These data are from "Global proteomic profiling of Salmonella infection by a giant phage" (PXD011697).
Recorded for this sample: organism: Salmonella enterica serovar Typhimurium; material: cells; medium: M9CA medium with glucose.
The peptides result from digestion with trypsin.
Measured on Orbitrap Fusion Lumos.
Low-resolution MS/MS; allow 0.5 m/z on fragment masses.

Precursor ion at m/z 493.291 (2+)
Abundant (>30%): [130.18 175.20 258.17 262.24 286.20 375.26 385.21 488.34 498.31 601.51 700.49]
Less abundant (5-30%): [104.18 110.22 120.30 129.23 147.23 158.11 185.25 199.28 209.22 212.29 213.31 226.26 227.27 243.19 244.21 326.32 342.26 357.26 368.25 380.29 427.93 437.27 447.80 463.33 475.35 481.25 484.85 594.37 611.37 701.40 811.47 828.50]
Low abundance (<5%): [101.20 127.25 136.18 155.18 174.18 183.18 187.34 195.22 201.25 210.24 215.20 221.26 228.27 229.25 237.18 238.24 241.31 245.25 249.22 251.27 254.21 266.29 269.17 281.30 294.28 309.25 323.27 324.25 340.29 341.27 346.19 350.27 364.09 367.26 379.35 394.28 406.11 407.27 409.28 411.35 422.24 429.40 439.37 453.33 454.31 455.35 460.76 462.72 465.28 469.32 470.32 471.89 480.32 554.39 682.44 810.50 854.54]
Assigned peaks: 147.23: y1; 262.24: y2; 375.26: y3; 488.34: y4; 601.51: y5; 700.49: y6; 828.50: y7; 158.11: b1; 286.20: b2; 385.21: b3; 498.31: b4; 611.37: b5; 129.23: y1-H2O; 682.44: y6-H2O; 810.50: y7-H2O; 269.17: b2-NH3; 367.26: b3-H2O; 368.25: b3-NH3; 480.32: b4-H2O; 481.25: b4-NH3; 594.37: b5-NH3; 130.18: a1; 258.17: a2; 811.47: a7 or y7-NH3; 104.18: imm. M; 701.40: y6 M+1
Hits:
1) (+26.02)-MQVILLDK (prob. 85%)
PTMs: an acetaldehyde adduct on the N-terminus | Explained intensity: 64% | Bond coverage: 7 of 7 | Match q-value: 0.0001